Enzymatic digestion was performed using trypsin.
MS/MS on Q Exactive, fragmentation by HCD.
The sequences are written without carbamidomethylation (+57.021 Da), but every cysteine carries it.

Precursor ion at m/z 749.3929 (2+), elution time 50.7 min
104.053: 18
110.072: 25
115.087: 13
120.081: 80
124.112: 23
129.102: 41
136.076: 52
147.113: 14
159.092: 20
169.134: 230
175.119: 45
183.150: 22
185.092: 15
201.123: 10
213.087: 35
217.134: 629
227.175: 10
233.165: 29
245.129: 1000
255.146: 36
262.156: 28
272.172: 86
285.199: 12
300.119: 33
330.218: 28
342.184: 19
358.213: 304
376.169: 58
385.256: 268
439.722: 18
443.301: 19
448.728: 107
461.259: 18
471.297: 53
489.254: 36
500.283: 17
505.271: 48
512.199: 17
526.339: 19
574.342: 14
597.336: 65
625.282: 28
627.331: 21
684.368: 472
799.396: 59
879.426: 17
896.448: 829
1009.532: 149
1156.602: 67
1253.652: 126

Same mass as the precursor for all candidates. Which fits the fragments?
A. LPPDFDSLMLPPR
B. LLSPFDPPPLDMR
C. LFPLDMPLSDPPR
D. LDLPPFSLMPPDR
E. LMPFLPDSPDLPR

(E)

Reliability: 99%
Matched peaks:
M immonium 104.053
F immonium 120.081
y1 175.119
internal SP 185.092
internal PD 213.087
a2 217.134
b2 245.129
y2-NH3 255.146
y2 272.172
internal PDS 300.119
b3 342.184
internal PFL 358.213
internal MPF 376.169
y3 385.256
y8-H2O++ 439.722
y8++ 448.728
a4 461.259
b4 489.254
y4 500.283
y9++ 505.271
internal PDSPD 512.199
y5 597.336
internal PDSPDL 625.282
y11++ 627.331
y6 684.368
y7 799.396
y8-NH3 879.426
y8 896.448
y9 1009.532
y10 1156.602
y11 1253.652